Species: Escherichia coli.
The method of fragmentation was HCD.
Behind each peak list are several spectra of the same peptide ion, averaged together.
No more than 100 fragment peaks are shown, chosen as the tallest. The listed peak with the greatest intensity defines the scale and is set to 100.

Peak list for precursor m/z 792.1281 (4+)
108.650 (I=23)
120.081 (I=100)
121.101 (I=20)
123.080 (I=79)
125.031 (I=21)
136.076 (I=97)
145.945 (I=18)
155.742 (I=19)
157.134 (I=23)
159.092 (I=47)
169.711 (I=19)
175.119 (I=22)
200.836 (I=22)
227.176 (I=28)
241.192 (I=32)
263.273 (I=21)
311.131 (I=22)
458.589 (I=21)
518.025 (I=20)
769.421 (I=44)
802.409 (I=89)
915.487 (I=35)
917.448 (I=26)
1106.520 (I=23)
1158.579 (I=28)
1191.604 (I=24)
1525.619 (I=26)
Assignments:
mz,ion
175.119,y1 +R
802.409,y7
915.487,y8 +L
1158.579,y10 +GW
227.176,b2 +LL
120.081,immonium F
136.076,immonium Y
159.092,immonium W
Sequences that fit:
1. LLDGFYTLSDQTMYDMLGWLAQEEGIR [tentative]